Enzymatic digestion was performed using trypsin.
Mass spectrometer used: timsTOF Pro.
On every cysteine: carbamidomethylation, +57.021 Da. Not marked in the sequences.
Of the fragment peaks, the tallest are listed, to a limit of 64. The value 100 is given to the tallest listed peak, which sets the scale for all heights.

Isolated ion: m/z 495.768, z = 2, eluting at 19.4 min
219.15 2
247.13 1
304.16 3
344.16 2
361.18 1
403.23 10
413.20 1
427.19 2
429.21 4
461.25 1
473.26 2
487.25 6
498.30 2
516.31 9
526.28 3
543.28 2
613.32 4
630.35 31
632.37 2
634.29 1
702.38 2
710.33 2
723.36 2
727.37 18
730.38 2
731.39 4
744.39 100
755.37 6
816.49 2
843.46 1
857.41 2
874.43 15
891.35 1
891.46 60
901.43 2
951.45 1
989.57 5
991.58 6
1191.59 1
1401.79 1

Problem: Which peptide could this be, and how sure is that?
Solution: VFNNLVER - 99%

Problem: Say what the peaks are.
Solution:
y6 744.39
y7 891.46
y5 630.35
y6-NH3 727.37
y7-NH3 874.43
y3 403.23
y4 516.31
p-NH3^2 487.25
y5-NH3 613.32
y2 304.16
a2 219.15
b3-NH3 344.16
y4-H2O 498.30
b3 361.18

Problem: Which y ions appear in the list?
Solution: y2, y3, y4, y5, y6 and y7.

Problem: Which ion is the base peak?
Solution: m/z 744.39 is assigned as y6, that is, the last 6 residues (NNLVER), charge 1+.

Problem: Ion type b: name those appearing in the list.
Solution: b3.